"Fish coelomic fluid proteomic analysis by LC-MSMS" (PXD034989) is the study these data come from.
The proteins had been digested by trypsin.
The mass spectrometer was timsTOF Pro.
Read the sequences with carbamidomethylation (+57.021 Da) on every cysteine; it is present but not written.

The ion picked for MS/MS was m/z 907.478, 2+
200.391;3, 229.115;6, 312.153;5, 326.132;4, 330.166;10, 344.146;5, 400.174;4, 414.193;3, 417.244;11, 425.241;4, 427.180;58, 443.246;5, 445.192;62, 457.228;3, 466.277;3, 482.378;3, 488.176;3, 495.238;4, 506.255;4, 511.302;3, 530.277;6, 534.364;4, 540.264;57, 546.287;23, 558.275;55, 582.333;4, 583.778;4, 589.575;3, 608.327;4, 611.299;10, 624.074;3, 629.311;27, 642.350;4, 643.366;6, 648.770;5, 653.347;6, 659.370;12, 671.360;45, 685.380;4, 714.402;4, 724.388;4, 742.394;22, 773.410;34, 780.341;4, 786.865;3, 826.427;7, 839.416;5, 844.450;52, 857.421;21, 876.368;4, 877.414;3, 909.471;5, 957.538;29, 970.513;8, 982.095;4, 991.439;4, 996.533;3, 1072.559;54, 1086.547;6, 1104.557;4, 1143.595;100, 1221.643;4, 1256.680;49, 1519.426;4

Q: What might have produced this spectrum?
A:
1. DIDTILADIANLEEIR 99%

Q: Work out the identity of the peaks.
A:
- b2, 229.115
- internal-IDT-H2O, 312.153
- b3-H2O, 326.132
- internal-IDT, 330.166
- b3, 344.146
- y3, 417.244
- b4-H2O, 427.180
- internal-IDTI, 443.246
- b4, 445.192
- a5, 530.277
- b5-H2O, 540.264
- y4, 546.287
- b5, 558.275
- y5-NH3, 642.350
- a6, 643.366
- b6-H2O, 653.347
- y5, 659.370
- b6, 671.360
- y12++, 685.380
- a7, 714.402
- b7-H2O, 724.388
- b7, 742.394
- y6, 773.410
- b8-H2O, 839.416
- y7, 844.450
- b8, 857.421
- y8, 957.538
- b9, 970.513
- y9, 1072.559
- y10, 1143.595
- y11, 1256.680

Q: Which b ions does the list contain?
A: b2, b3, b4, b5, b6, b7, b8 and b9.

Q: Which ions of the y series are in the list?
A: y3, y4, y5, y6, y7, y8, y9, y10, y11 and y12.

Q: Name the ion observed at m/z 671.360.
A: Identity of m/z 671.360: b6 - the first 6 residues (DIDTIL), charge 1+.